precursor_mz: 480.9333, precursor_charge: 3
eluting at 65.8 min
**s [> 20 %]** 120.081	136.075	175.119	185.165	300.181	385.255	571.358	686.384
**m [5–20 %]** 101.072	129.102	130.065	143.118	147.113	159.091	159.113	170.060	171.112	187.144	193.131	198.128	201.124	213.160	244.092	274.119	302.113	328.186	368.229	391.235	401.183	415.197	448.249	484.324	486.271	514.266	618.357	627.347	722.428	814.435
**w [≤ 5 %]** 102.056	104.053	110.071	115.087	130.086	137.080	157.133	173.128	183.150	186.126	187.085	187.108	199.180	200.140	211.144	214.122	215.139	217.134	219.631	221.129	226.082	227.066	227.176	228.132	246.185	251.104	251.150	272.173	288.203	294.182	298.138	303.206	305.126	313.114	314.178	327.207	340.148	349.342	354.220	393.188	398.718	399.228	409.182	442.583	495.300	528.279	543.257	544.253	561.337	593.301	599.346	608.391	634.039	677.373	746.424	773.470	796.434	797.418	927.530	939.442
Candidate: IVDWLQDSVPLR
Confidence in the match: 99%
Formula: C66H105N17O19
Calculated monoisotopic mass: 1439.7773 Da
Error: +0.6 ppm
Share of listed intensity explained: 57%
From protein: CRAL-TRIO domain-containing protein (PSYICH_LOCUS7329, A0A9P0CSR6)
Protein's organism: Psylliodes chrysocephalus
What each peak is: 101.07 imm. Q, 159.09 imm. W, 159.11 internal-SV-CO, 175.12 y1, 183.15 internal-PL-CO, 185.17 a2, 187.11 internal-SV, 193.13 y3^2, 211.14 internal-PL, 213.16 b2, 244.09 internal-QD, 274.12 internal-DW-CO, 288.20 y2, 302.11 internal-DW, 328.19 b3, 368.23 y3-NH3, 385.26 y3, 398.72 y7-H2O^2, 401.18 internal-VDW, 415.20 internal-DWL, 484.32 y4, 486.27 a4, 514.27 b4, 543.26 internal-DWLQ, 571.36 y5, 627.35 b5, 686.38 y6, 796.43 y7-H2O, 797.42 y7-NH3, 814.44 y7, 927.53 y8

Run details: Sample organism: Psylliodes chrysocephalus. For digestion, trypsin was used. Acquired on Q Exactive with HCD.